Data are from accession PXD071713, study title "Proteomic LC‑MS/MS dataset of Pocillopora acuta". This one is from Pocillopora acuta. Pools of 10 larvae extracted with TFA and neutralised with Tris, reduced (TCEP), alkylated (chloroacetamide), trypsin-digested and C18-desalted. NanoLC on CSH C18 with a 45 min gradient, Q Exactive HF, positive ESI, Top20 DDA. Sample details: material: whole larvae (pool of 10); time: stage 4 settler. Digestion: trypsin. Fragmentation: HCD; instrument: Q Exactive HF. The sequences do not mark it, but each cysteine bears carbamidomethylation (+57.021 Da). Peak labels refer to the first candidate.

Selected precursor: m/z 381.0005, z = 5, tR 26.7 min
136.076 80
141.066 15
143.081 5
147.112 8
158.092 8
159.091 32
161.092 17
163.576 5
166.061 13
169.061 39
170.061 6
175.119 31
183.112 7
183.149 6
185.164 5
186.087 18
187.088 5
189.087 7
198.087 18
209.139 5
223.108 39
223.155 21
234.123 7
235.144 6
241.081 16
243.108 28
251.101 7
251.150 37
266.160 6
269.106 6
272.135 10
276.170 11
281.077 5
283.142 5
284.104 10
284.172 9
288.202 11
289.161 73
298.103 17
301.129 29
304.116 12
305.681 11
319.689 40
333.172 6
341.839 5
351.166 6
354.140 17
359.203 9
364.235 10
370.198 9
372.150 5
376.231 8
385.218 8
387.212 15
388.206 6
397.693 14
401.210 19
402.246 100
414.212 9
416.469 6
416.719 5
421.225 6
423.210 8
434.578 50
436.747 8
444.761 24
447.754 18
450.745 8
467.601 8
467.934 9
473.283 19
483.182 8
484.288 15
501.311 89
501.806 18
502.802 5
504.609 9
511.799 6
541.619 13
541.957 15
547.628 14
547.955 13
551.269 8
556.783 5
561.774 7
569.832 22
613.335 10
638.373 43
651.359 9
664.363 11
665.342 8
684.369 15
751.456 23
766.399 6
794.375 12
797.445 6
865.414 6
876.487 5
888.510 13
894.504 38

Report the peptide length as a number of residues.
A total of 17 residues.

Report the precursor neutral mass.
It comes to 1899.966 Da, via (m/z − 1.00728) × 5.

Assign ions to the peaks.
175.119	y1 +R
289.161	y3 +GG
402.246	y4 +L
501.311	y5 +V
638.373	y6 +H
319.689	y6^2
751.456	y7 +I
376.231	y7^2
888.510	y8 +H
444.761	y8^2
569.832	y10^2 +HL
651.359	y11^2 +Y
434.578	y11^3
467.601	y12^3 +V
372.150	b4
158.092	y1-NH3
272.135	y3-NH3
385.218	y4-NH3
484.288	y5-NH3
169.061	b2-H2O
354.140	b4-H2O
483.182	b5-H2O
186.087	internal GQ
223.155	internal HL-CO
243.108	internal GGQ
251.150	internal HL
301.129	internal YH
364.235	internal LHI
388.206	internal HLH
414.212	internal YHL
551.269	internal YHLH
136.076	immonium Y
187.088	internal GQ iso1
467.934	y12^3 iso1

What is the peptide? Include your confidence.
  EGGQEVYHLHIHVLGGR [very strong]

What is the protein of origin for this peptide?
HIT domain-containing protein (pdam_00013935, A0A3M6U8E2, Pocillopora damicornis), residues 92 to 108; number of other genes with the same peptide: 1.

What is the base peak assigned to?
For m/z 402.246, the assignment is y4: the last 4 residues (LGGR), charge 1+.

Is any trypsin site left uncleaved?
It has none.

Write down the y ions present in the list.
y1, y3, y4, y5, y6, y7, y8, y10, y11 and y12.